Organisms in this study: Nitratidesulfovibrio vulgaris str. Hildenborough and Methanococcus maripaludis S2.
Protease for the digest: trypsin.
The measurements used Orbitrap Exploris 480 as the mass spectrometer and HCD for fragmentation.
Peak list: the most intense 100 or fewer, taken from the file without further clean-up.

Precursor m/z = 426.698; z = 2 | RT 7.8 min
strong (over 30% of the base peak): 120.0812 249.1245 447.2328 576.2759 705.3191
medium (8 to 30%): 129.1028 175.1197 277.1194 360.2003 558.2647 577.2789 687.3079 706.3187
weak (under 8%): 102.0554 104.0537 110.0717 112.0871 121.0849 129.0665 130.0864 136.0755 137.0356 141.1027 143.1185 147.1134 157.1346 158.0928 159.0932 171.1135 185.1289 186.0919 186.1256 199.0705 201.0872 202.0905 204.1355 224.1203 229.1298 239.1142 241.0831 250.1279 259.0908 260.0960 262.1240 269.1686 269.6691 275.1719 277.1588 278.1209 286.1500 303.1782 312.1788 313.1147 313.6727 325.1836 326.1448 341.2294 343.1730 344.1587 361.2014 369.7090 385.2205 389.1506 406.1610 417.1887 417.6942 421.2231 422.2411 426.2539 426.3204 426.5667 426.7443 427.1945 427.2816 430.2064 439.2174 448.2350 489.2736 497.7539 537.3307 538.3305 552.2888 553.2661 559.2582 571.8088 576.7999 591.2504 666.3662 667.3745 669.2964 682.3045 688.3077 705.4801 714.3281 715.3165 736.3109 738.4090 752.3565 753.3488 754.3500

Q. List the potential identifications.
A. FEESGGAR, 99%

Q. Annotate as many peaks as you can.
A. immonium E = 102.0554; immonium R-17 = 112.0871; immonium F = 120.0812; immonium F+i = 121.0849; internal GA = 129.0665; y1-17 = 158.0928; y1 = 175.1197; y5^2 = 224.1203; y2-17 = 229.1298; a2 = 249.1245; a2+i = 250.1279; b2 = 277.1194; b2+i = 278.1209; y3-17 = 286.1500; y3 = 303.1782; y4-17 = 343.1730; y7-18^2 = 344.1587; y4 = 360.2003; y4+i = 361.2014; b3 = 406.1610; y5-17 = 430.2064; y5 = 447.2328; y5+i = 448.2350; y6-18 = 558.2647; y6 = 576.2759; y6+i = 577.2789; y7-18 = 687.3079; y7-18+i = 688.3077; y7 = 705.3191; y7+i = 706.3187

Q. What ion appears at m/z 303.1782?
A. The identity of the m/z 303.1782 peak is y3: the last 3 residues (GAR), charge 1+.

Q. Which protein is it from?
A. Uncharacterized protein (Dvul_0996, A0A0H3A950, Nitratidesulfovibrio vulgaris), residues 28 to 35.